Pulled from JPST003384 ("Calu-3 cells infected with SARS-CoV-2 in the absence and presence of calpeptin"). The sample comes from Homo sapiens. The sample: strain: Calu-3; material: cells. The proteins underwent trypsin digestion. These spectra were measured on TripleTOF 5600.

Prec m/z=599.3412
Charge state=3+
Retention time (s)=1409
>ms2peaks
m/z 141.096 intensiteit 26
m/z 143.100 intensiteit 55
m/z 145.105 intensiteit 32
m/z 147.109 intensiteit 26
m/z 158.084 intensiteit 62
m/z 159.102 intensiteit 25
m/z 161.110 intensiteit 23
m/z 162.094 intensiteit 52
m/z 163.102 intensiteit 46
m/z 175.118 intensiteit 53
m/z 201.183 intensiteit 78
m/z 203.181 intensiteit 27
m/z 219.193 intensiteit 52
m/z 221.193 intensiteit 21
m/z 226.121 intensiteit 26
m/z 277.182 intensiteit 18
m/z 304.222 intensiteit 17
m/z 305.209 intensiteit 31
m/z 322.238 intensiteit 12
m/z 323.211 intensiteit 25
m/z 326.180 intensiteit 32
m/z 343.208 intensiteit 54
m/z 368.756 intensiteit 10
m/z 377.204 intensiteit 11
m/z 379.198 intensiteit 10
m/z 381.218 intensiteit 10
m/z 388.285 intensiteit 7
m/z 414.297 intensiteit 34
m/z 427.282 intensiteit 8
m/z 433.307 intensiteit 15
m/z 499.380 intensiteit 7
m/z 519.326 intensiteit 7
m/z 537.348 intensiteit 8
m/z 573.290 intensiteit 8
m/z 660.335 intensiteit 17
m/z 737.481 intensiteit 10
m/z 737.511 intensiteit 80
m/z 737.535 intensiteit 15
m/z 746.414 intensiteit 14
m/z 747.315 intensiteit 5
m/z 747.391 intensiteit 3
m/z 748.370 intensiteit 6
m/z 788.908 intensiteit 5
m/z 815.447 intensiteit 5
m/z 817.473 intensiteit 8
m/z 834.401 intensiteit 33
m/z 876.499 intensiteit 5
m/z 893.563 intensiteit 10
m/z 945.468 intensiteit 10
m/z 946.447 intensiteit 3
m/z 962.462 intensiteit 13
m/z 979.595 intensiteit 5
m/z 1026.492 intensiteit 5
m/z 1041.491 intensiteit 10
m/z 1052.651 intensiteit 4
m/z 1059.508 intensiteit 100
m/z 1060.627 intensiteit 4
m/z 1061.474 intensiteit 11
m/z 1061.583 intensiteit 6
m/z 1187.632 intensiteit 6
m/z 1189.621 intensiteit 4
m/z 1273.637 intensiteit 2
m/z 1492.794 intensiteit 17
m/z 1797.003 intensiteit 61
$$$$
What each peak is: [(175.118, "y1"), (343.208, "y3"), (573.290, "y5"), (660.335, "y6"), (834.401, "y8"), (962.462, "y9"), (1059.508, "y10"), (737.511, "b1"), (326.180, "y3-NH3"), (1041.491, "y10-H2O")]
Peptide call: [+304.2054]-K[+304.2054]PQSSSTEPAR
How sure: almost certain, 99%
Runners-up: -
Modified residues: an iTRAQ 8-plex tag on the N-terminus and an iTRAQ 8-plex tag on K1 | Molecular formula: C62[13C]14H130N22[15N]2O25 | Theoretical neutral mass: 1795.0049 Da | Mass error: -1.8 ppm | Intensity explained: 29% | Backbone bonds with an ion: 7 of 10 | Species: Homo sapiens